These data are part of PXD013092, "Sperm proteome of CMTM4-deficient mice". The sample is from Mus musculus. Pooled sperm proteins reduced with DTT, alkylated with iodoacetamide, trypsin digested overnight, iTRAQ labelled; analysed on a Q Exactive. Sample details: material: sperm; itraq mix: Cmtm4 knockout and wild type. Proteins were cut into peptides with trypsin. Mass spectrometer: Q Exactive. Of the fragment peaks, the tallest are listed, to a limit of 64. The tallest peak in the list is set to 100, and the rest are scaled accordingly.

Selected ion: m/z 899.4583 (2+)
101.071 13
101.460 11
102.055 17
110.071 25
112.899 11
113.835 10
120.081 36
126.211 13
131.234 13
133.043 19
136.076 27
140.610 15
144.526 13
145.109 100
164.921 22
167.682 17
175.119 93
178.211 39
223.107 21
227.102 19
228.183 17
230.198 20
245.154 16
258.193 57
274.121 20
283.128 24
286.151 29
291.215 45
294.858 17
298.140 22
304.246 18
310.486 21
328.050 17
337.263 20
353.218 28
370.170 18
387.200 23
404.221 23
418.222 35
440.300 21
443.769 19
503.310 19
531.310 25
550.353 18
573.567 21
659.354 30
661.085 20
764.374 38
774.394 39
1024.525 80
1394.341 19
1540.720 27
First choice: (+144.10)-LC(+57.02)LQDFISC(+57.02)ITQR (prob. 0.99)
Modified residues: an iTRAQ 4-plex tag on the N-terminus, carbamidomethylation on C2 and carbamidomethylation on C9 | Calculated monoisotopic mass: 1796.9035 Da | Neutral mass: 1796.902 Da | Stretches of unproven order: F6-I7, S8-I10, T11-Q12
Fragment assignments: 175.12 y1, 404.22 y3, 764.37 y6, 1024.53 y8, 1540.72 y12, 258.19 b1, 418.22 b2, 531.31 b3, 659.35 b4, 774.39 b5, 286.15 y2-NH3, 387.20 y3-NH3, 230.20 a1, 503.31 a3, 274.12 internal C(+57.02)L, 101.07 immonium Q, 120.08 immonium F, 133.04 immonium C(cam), 145.11 cleaved tag